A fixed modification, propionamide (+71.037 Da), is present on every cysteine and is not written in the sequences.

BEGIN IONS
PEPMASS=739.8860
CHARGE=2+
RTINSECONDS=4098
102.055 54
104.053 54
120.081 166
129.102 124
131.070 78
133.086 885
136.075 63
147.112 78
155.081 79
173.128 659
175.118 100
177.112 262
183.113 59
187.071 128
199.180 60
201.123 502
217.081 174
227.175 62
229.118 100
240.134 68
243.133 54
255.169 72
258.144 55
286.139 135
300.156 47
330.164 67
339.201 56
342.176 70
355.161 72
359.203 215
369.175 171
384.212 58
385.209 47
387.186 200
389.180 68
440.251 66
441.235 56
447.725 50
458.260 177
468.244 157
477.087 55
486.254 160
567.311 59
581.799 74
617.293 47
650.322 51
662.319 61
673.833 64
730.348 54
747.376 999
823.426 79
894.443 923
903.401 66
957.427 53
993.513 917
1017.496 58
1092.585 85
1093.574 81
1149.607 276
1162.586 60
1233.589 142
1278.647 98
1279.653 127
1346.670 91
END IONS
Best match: SLEGVVFPYQPSR - 99%
Mods: none; Mass error: +0.6 ppm; Explained intensity: 67%; Bond coverage: 9 of 12; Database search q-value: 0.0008; Protein match: Hyaluronan and proteoglycan link protein 2 (HAPLN2, Q9GZV7); Protein's organism: Homo sapiens; Precursor neutral mass: 1477.757 Da; Residues the ladder does not order: S1-L2, Y9-Q10, P11-S12
Peak assignments: y_6 at 747.376 | y_7 at 894.443 | y_8 at 993.513 | a_2 at 173.128 | b_2 at 201.123 | y_10 at 1149.607 | y_3 at 359.203 | b_4 at 387.186 | a_5 at 458.260 | b_4-H2O at 369.175 | immonium F at 120.081 | b_5 at 486.254 | b_5-H2O at 468.244 | int(EGV) at 286.139 | int(EG) at 187.071 | y_11 isotope at 1279.653 | y_1 at 175.118 | y_11 at 1278.647 | y_9 at 1092.585 | y_3-NH3 at 342.176 | int(PYQ) at 389.180 | b_3 at 330.164 | immonium Y at 136.075 | b_6-H2O at 567.311 | b_2-H2O at 183.113 | int(LE) at 243.133 | y_6-NH3 at 730.348 | immonium E at 102.055 | y_5 at 650.322 | y_7++ at 447.725 | int(EGVV) at 385.209 | int(LEG) at 300.156

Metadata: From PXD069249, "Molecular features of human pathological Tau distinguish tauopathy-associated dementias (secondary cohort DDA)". Sample source (organism): Homo sapiens. Sample details: material: brain tissue, Brodmann area 39; extract: sarkosyl-insoluble fraction; clinical group: Pick's disease. Digestion protease: trypsin. Instrument: Q Exactive HF, HCD.